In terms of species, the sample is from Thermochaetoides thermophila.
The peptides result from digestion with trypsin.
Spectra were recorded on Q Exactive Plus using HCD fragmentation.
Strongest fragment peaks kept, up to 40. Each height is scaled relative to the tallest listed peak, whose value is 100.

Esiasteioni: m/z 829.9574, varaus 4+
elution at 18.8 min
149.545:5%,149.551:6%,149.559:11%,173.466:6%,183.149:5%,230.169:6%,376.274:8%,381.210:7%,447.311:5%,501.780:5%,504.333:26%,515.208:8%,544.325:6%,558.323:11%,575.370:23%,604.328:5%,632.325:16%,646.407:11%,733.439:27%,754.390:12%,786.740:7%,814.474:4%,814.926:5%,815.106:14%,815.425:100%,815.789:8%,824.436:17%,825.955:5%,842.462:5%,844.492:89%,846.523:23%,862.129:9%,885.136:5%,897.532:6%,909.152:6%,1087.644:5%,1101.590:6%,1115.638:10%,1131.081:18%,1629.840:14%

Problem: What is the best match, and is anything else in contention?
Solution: (tmt)-YRPDLAGLPSTNDPRPGSHPILSAAGAK(tmt) (prob. 0.99)

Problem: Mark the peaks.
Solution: 815.425 b13++, 844.492 y15++, 733.439 y6, 504.333 y3, 846.523 y7, 575.370 y4, 1131.081 b19++, 824.436 b21+++, 632.325 int. PRPGSH, 1629.840 b13, 815.106 y23+++, 754.390 b19+++, 646.407 y5, 558.323 b8++, 1115.638 b8, 862.129 b22+++, 376.274 y1, 515.208 int. PSTND, 381.210 b4++, 786.740 b20+++, 1101.590 y20++, 230.169 cleaved tag, 447.311 y2, 1087.644 a8, 501.780 b7++

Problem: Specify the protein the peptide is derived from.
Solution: Fumarate reductase (CTHT_0047930, G0SAV6, Chaetomium thermophilum), residues 275 to 302.

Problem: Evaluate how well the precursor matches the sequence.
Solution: The calculated m/z is 829.9596, so the error is -2.7 ppm.

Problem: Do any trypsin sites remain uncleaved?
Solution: Missed cleavages: none.